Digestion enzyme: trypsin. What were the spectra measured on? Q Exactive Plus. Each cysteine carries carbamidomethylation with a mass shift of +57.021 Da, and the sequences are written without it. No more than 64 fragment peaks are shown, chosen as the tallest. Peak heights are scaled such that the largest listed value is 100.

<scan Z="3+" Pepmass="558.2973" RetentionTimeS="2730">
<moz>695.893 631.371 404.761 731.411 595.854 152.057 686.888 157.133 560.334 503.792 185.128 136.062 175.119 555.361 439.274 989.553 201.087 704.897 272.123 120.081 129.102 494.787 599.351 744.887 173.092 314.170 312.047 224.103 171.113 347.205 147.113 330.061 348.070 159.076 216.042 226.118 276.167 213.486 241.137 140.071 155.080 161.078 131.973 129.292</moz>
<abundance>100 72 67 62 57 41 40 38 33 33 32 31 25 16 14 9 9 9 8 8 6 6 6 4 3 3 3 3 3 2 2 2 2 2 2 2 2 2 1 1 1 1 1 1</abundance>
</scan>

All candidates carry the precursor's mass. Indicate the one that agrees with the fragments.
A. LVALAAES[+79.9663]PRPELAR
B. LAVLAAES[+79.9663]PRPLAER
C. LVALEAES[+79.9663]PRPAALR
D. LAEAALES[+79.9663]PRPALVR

LAEAALES[+79.9663]PRPALVR, choice D.

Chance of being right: 99%
Fragment ions:
695.893 → y13-H3PO4++
631.371 → y12-H3PO4++
404.761 → y7++
731.411 → y14-H3PO4++
595.854 → y11-H3PO4++
157.133 → a2+
560.334 → y10-H3PO4++
503.792 → y9-H3PO4++
185.128 → b2+
175.119 → y1+
555.361 → y5+
439.274 → y8-H3PO4++
201.087 → int AE
272.123 → int AEA
744.887 → y13++
173.092 → int AE-CO
314.170 → b3+